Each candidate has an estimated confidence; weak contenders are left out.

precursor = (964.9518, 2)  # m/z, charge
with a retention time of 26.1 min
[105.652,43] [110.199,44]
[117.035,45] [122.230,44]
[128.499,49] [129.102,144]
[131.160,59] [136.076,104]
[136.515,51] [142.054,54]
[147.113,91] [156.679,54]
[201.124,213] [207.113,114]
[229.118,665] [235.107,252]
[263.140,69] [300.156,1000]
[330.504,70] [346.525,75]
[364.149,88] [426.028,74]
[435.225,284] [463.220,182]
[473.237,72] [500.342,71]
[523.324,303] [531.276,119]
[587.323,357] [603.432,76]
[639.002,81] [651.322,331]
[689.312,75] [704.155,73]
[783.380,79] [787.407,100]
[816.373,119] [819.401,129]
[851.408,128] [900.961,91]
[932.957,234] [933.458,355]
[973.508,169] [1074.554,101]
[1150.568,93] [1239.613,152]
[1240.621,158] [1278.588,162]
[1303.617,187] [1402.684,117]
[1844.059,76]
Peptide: VEAYVDNTKEEPM[Oxidation]M[Oxidation]LK (90%)
PTMs: oxidation on M13 and oxidation on M14
Chemical formula: C82H133N19O30S2
Error: -0.9 ppm
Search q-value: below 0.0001
Assigned peaks:
ion	m/z
y1	147.11
y5	651.32
b2	229.12
b3	300.16
b4	463.22
b11	1278.59
y1-H2O	129.10
y5-CH4SO	587.32
y8-CH4SO	973.51
y9-CH4SO	1074.55
y11-CH4SO	1303.62
y12-CH4SO	1402.68
a2	201.12
a4	435.23
precursor-CH4SO 2+	932.96
int. EAY	364.15
int. NTKE	473.24
Imm-Y	136.08
precursor-CH4SO 2+ isotope	933.46

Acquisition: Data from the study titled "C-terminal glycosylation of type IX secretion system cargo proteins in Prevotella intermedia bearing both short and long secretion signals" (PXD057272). The specimen is from Prevotella intermedia ATCC 25611 = DSM 20706. Digestion protease: trypsin. Note that the instrument was Orbitrap Fusion Lumos.